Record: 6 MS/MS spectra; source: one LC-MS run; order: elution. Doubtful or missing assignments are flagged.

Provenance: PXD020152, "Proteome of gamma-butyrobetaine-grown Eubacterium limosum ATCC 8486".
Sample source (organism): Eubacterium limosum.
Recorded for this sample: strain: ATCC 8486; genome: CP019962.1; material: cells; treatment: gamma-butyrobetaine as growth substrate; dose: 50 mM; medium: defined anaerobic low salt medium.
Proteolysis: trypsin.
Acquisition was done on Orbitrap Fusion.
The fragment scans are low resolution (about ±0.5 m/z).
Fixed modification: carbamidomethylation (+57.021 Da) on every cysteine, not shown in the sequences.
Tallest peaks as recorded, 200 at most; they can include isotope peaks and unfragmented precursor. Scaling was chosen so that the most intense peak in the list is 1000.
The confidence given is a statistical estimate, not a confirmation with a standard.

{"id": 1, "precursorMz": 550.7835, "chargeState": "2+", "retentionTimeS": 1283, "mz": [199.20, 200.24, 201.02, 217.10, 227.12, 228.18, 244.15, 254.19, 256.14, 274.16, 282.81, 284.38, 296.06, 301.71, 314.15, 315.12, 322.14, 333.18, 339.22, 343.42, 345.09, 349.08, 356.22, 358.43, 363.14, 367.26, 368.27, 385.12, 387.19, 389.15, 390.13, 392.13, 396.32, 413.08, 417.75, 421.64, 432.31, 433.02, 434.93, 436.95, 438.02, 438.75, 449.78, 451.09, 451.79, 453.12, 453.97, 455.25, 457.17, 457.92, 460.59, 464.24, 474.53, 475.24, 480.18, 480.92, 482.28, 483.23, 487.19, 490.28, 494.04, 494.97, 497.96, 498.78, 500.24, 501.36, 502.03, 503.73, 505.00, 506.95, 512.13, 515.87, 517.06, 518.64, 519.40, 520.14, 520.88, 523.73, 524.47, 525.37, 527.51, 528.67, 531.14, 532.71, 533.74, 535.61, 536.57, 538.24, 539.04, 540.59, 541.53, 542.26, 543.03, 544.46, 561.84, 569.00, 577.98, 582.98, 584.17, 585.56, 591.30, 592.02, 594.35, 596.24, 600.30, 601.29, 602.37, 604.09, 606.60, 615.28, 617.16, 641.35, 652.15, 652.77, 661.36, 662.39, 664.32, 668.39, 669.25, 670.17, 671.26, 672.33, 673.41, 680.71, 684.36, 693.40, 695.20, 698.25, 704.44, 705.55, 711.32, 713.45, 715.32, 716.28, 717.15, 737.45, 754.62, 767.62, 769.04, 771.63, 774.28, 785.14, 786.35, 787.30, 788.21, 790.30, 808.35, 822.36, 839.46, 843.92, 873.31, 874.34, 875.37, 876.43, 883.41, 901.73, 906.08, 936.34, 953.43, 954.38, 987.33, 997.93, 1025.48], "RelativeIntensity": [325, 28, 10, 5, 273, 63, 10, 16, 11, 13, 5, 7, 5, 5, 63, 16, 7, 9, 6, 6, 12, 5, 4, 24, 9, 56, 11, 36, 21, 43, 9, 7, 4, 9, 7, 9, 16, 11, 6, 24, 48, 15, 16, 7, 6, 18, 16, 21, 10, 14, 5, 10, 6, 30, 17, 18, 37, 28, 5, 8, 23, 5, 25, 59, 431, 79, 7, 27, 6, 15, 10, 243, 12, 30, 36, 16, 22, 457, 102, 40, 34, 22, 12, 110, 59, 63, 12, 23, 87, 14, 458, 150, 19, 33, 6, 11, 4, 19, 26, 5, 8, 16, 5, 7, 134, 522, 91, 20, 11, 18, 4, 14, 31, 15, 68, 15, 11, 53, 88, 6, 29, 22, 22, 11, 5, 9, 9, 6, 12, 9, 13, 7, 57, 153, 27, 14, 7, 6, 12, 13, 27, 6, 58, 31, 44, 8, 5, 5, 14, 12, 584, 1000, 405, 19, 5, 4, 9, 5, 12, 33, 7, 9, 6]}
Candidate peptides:
1. LISADPN(deam)GANK	tentative, 50%
2. LISADPNGAN(deam)K	tentative, 45%
Peak annotations under the best match:
199.20 a2
227.12 b2
367.26 b4-H2O
368.27 b4-H2O iso1
389.15 y4
390.13 y4 iso1
482.28 b5-H2O
500.24 b5
501.36 b5 iso1
541.53 parent-H2O(2+)
601.29 y6
602.37 y6 iso1
716.28 y7
717.15 y7 iso1
874.34 y9
875.37 y9 iso1
954.38 b10

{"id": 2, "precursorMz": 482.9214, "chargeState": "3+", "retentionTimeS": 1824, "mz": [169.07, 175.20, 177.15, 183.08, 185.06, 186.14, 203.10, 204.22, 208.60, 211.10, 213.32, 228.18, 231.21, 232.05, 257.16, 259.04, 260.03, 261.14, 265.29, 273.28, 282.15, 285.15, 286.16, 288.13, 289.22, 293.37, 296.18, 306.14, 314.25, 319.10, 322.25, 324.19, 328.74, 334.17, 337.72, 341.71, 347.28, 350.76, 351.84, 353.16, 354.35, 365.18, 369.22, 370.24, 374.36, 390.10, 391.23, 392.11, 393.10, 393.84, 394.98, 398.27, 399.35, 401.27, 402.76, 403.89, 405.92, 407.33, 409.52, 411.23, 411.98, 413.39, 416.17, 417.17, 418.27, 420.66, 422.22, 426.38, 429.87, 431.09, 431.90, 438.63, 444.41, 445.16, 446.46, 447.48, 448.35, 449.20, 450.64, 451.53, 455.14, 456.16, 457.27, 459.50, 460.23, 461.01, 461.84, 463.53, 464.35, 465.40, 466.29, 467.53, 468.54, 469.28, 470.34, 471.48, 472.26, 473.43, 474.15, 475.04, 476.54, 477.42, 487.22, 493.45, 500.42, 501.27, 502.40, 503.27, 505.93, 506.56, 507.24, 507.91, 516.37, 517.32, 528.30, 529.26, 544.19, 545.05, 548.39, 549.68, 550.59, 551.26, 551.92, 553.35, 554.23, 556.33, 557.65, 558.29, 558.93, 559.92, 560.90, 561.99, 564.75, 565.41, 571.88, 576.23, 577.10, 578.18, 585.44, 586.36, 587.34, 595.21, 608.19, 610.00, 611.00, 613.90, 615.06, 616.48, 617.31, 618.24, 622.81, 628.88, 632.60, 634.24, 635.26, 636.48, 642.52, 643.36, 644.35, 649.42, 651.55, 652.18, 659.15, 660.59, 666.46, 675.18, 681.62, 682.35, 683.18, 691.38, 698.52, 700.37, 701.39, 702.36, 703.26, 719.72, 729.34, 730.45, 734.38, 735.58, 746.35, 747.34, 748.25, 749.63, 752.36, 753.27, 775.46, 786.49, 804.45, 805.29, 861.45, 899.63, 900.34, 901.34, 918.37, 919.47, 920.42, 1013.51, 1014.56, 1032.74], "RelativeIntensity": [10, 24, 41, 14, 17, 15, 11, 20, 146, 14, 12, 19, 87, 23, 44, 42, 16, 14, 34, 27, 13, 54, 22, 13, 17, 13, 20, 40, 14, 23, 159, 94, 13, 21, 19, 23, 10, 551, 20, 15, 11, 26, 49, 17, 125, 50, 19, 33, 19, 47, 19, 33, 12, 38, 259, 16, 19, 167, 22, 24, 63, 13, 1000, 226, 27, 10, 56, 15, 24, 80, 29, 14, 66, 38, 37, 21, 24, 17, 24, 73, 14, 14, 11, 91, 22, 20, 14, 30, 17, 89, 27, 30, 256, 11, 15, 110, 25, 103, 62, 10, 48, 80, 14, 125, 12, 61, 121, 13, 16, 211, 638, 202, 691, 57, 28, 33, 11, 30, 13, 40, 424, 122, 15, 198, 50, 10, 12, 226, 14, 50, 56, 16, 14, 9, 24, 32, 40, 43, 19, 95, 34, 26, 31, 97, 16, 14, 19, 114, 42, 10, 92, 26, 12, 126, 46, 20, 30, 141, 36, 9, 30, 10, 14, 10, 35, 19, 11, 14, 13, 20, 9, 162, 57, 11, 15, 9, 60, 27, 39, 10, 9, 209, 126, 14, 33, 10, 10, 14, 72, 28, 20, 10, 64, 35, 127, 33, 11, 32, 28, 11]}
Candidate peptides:
1. EVIYEIGGGIPN(deam)GK	fairly confident, 95%
Peak annotations:
208.60 y4(2+)
319.10 y3
322.25 y7(2+)
324.19 b3-H2O
350.76 y8(2+)
402.76 b7(2+)
407.33 y9(2+)
416.17 y4
417.17 y4 iso1
431.09 b8(2+)
507.24 b10-H2O(2+)
516.37 b10(2+)
529.26 y5
553.35 y11(2+)
586.36 y6
587.34 y6 iso1
610.00 y12(2+)
634.24 b5
635.26 b5 iso1
643.36 y7
644.35 y7 iso1
700.37 y8
701.39 y8 iso1
729.34 b6-H2O
730.45 b6-H2O iso1
747.34 b6
748.25 b6 iso1
804.45 b7
805.29 b7 iso1
861.45 b8
918.37 b9
919.47 b9 iso1

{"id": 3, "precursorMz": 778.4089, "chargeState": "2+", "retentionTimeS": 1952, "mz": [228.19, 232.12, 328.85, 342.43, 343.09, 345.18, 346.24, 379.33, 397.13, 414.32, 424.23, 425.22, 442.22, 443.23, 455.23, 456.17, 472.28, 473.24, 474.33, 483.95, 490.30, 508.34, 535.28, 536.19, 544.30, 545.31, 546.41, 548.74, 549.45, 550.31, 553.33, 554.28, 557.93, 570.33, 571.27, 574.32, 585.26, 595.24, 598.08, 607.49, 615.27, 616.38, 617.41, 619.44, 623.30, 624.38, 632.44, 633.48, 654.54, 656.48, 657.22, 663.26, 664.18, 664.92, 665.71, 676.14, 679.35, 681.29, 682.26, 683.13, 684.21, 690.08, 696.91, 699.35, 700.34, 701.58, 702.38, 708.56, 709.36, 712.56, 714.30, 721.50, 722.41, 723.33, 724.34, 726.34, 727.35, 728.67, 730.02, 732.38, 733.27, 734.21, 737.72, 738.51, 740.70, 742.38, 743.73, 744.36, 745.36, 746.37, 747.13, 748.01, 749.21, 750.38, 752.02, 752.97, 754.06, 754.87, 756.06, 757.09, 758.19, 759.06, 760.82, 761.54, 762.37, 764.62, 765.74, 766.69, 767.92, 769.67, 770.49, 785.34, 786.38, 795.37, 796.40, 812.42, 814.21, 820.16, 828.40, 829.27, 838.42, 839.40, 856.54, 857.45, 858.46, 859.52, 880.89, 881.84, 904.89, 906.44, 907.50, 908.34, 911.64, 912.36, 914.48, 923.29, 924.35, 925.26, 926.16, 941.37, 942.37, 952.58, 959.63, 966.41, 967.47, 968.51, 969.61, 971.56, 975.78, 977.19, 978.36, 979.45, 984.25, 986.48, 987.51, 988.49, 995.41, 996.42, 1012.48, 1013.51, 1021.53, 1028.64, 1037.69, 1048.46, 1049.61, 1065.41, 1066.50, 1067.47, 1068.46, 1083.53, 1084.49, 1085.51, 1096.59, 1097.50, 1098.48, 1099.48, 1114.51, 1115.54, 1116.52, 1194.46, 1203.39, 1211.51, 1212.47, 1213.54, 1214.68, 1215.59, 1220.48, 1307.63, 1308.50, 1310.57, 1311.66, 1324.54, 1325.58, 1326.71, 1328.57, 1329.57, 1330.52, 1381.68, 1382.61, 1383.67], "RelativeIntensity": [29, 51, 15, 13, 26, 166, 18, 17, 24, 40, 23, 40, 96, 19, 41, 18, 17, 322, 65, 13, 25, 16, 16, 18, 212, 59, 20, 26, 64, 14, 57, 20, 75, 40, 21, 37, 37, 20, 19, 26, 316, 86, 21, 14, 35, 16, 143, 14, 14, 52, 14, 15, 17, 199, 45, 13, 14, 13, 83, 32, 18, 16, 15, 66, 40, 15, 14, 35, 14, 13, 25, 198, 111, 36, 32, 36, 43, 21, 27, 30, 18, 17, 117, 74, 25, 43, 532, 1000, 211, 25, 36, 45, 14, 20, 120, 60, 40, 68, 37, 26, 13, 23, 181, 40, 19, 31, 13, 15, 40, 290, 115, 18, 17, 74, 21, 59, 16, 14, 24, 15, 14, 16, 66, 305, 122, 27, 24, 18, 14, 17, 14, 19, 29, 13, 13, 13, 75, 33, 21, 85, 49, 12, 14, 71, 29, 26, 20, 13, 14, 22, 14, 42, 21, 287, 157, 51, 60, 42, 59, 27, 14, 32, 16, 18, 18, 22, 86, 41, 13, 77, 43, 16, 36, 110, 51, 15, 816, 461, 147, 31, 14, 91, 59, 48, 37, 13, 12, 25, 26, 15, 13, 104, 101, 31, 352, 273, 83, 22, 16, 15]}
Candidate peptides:
1. NLN(deam)VQELEAAQLGR	confident, 98%
Peak annotations:
228.19 b2
232.12 y2
343.09 b3
345.18 y3
424.23 b4-H2O
425.22 b4-NH3
442.22 b4
443.23 b4 iso1
455.23 y4-H2O
473.24 y4
474.33 y4 iso1
544.30 y5
545.31 y5 iso1
570.33 b5
615.27 y6
616.38 y6 iso1
664.92 y12(2+)
682.26 b6-NH3
683.13 b6-NH3 iso1
699.35 b6
721.50 y13(2+)
726.34 y7-H2O
727.35 y7-NH3
744.36 y7
745.36 y7 iso1
769.67 parent-H2O(2+)
795.37 b7-NH3
796.40 b7-NH3 iso1
812.42 b7
857.45 y8
858.46 y8 iso1
924.35 b8-NH3
925.26 b8-NH3 iso1
941.37 b8
942.37 b8 iso1
986.48 y9
987.51 y9 iso1
995.41 b9-NH3
996.42 b9-NH3 iso1
1012.48 b9
1013.51 b9 iso1
1065.41 b10-H2O
1066.50 b10-NH3
1067.47 b10-NH3 iso1
1083.53 b10
1084.49 b10 iso1
1096.59 y10-H2O
1097.50 y10-NH3
1098.48 y10-NH3 iso1
1114.51 y10
1115.54 y10 iso1
1211.51 b11
1212.47 b11 iso1
1307.63 b12-NH3
1324.54 b12
1325.58 b12 iso1
1328.57 y12
1329.57 y12 iso1
1381.68 b13
1382.61 b13 iso1

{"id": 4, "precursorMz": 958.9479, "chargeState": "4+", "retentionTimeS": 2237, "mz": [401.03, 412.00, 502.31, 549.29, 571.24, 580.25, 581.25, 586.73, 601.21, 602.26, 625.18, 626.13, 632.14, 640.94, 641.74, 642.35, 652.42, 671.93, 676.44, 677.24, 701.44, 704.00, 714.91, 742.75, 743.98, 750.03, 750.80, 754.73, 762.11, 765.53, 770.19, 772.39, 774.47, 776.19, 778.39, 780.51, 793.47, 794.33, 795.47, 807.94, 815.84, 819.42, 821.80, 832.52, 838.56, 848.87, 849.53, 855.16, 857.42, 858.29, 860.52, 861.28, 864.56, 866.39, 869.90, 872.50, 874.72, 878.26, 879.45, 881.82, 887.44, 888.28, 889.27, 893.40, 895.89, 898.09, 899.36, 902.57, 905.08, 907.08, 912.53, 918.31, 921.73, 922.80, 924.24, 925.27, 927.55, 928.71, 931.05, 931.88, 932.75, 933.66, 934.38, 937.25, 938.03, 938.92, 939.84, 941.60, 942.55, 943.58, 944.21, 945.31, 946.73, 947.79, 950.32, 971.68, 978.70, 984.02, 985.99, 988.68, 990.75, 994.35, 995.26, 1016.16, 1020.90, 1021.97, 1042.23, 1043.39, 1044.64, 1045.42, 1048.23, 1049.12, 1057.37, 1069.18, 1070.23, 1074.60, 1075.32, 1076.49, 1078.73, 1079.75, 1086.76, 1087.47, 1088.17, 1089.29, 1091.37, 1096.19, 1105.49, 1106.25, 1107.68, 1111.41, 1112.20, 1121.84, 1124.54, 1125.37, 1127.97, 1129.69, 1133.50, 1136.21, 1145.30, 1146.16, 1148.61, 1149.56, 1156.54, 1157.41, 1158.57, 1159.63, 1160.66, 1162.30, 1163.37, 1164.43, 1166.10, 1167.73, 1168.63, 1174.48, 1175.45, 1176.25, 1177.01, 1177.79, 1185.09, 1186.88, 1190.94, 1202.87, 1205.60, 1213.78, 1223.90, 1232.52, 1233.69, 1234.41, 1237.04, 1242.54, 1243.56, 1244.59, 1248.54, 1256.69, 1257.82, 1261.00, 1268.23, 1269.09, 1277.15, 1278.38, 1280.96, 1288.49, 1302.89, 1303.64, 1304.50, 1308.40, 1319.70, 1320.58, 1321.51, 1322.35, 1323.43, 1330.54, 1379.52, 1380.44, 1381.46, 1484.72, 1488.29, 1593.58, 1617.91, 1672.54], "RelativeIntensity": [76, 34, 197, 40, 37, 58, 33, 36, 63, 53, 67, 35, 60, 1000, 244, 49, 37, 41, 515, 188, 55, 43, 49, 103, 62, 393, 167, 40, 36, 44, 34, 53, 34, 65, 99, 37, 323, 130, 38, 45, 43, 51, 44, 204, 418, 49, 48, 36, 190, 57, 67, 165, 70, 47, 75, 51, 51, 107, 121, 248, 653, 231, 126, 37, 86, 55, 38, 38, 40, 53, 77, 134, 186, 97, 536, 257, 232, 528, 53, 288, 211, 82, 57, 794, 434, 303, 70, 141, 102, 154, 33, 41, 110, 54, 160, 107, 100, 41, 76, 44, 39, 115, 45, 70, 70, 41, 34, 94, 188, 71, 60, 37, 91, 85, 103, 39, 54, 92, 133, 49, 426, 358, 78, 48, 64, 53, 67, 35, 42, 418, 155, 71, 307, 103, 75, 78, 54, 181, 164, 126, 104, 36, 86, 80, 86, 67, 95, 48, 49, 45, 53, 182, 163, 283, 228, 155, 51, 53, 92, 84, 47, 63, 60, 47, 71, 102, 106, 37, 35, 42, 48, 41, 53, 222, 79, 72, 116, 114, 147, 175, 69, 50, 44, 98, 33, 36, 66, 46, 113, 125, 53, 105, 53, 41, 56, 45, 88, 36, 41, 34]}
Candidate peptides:
1. LN(deam)SLTDESVDVFYTCTLCQSFAPSHVCVVTPER	fairly confident, 85%
Peak annotations:
502.31 y4
640.94 y11(2+)
676.44 y12(2+)
750.03 y13(2+) or y19(3+)
774.47 b7
793.47 y14(2+) or b14(2+)
857.42 y15(2+)
860.52 y7
861.28 b8
887.44 y22(3+)
924.24 b16(2+)
937.25 y16(2+)
971.68 b17-H2O(2+)
994.35 y17(2+)
1044.64 y18(2+)
1124.54 y19(2+) or b19(2+)
1156.54 b11-H2O
1174.48 b11
1175.45 b11 iso1
1256.69 y21(2+)
1268.23 b22-H2O(2+)
1277.15 b22(2+)
1303.64 b12-H2O
1304.50 b12-H2O iso1
1330.54 y22(2+)
1484.72 b13

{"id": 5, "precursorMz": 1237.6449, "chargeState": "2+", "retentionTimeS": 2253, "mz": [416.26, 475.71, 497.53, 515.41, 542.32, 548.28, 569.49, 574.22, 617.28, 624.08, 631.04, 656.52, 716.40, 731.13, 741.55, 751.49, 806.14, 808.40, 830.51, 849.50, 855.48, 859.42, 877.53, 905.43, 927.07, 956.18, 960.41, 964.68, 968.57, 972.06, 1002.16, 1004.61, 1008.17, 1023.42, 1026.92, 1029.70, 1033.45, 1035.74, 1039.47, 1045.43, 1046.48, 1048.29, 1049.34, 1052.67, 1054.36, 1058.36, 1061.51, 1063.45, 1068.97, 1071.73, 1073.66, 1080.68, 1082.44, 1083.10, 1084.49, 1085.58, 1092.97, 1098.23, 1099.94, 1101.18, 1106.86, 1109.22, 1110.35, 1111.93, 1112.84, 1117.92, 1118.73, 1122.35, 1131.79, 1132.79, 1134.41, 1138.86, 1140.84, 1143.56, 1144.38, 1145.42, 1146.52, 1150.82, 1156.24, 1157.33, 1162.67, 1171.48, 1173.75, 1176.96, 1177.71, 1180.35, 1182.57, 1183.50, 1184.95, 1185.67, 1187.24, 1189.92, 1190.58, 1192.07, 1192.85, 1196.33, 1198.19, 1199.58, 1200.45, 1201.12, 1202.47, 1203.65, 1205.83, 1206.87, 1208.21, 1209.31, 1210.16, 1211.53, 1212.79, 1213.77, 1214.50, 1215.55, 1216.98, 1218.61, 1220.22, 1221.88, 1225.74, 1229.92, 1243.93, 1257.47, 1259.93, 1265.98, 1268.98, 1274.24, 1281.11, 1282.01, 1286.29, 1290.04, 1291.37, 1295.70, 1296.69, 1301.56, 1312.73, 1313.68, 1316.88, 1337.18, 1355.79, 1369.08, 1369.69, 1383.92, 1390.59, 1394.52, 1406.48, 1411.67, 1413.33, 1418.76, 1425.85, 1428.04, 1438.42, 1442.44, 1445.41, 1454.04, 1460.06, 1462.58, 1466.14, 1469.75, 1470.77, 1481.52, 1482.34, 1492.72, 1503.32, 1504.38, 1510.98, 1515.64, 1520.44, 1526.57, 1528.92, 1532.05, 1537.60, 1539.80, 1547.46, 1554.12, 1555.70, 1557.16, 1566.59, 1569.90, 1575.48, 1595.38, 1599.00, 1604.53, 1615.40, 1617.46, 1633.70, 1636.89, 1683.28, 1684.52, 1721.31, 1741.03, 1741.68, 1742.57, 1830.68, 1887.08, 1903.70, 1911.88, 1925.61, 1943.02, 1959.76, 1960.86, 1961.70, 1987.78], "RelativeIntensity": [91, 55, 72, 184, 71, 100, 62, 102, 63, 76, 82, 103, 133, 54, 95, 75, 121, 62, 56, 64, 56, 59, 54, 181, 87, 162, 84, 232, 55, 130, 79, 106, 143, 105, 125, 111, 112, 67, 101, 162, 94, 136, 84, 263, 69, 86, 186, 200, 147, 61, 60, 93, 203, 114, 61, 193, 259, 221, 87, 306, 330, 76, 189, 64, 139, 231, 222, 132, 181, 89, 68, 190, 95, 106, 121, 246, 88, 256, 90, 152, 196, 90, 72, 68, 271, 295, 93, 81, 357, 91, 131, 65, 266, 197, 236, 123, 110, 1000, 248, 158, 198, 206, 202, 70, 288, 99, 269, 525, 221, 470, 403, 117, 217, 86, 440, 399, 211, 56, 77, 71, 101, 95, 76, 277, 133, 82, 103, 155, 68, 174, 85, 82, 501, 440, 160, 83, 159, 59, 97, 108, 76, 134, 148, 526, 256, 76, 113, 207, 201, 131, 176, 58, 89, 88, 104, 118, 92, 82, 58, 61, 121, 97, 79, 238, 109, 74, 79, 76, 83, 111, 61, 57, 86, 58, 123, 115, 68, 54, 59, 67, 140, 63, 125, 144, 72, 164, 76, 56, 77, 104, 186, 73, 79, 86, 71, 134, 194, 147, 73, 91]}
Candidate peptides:
1. AGEVITYDDVVLNNDN(deam)LIVQLR	tentative, 55%
2. AGEVITYDDVVLNN(deam)DNLIVQLR	doubtful, 25%
Peak annotations under the best match:
416.26 y3
515.41 y4
716.40 b7-H2O
741.55 y6
849.50 b8
1045.43 b10-H2O
1046.48 b10-H2O iso1
1063.45 b10
1085.58 y9
1109.22 y19(2+)
1173.75 y20(2+)
1182.57 y10-NH3
1183.50 y10-NH3 iso1
1199.58 y10
1200.45 y10 iso1
1257.47 b12-H2O
1312.73 y11
1313.68 y11 iso1
1411.67 y12
1492.72 y13-H2O
1510.98 y13
1741.03 y15

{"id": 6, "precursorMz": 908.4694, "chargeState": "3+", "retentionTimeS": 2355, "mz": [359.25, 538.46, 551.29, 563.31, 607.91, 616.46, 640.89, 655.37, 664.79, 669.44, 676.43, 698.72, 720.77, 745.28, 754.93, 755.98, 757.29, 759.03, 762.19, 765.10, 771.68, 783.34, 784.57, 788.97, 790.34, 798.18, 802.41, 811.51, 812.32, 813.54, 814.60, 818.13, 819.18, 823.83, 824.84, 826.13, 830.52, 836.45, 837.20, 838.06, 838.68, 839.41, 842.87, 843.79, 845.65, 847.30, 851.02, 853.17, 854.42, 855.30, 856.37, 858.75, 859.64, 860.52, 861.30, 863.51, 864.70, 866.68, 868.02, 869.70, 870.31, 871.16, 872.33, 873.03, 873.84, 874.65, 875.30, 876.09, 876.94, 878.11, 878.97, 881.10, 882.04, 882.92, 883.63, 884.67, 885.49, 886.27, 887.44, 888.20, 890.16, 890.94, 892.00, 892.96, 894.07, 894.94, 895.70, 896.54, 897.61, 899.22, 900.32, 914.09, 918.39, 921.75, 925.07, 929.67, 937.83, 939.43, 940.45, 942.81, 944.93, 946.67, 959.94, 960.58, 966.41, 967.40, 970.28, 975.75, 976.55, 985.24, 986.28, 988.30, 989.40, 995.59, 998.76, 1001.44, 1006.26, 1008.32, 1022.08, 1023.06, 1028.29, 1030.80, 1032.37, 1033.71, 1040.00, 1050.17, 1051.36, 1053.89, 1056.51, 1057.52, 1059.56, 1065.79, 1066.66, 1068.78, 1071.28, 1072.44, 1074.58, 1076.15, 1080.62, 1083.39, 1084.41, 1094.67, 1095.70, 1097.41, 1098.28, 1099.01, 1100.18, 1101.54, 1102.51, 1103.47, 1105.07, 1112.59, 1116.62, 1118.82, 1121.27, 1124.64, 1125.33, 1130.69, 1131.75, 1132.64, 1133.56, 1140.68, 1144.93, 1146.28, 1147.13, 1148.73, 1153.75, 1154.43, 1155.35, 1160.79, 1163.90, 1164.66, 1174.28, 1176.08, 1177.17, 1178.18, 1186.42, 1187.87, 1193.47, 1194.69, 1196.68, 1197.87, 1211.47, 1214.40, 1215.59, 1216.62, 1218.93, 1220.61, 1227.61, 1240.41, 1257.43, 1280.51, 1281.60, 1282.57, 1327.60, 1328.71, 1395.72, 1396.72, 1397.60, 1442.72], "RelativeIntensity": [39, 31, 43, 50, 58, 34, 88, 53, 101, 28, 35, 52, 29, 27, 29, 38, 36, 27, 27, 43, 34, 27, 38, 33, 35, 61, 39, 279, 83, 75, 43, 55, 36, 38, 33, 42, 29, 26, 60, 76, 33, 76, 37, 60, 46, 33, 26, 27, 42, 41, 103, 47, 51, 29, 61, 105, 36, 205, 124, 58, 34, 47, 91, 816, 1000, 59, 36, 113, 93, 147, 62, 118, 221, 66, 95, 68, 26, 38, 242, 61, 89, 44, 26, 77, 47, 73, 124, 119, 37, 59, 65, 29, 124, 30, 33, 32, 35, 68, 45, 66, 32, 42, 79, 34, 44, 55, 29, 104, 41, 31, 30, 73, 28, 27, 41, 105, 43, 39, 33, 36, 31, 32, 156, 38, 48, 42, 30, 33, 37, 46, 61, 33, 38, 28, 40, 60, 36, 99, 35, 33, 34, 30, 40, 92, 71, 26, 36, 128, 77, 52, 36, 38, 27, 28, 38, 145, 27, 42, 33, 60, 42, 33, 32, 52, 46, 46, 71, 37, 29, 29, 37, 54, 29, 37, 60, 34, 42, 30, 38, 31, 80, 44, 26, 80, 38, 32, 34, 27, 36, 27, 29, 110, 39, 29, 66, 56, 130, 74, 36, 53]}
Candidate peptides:
1. INTSLMEAGAIIIDPENTYLSVETK as its M+1 isotope	confident, 99%
Peak annotations:
563.31 y5
640.89 y11(2+)
664.79 b13(2+)
676.43 y6
811.51 y14(2+)
839.41 y7
868.02 y15(2+)
1032.37 y19(2+)
1097.41 y20(2+)
1101.54 b11
1102.51 b11 iso1
1196.68 b12-H2O
1197.87 b12-H2O iso1
1214.40 b12
1215.59 b12 iso1
1280.51 y11
1281.60 y11 iso1
1395.72 y12
1396.72 y12 iso1
1442.72 b14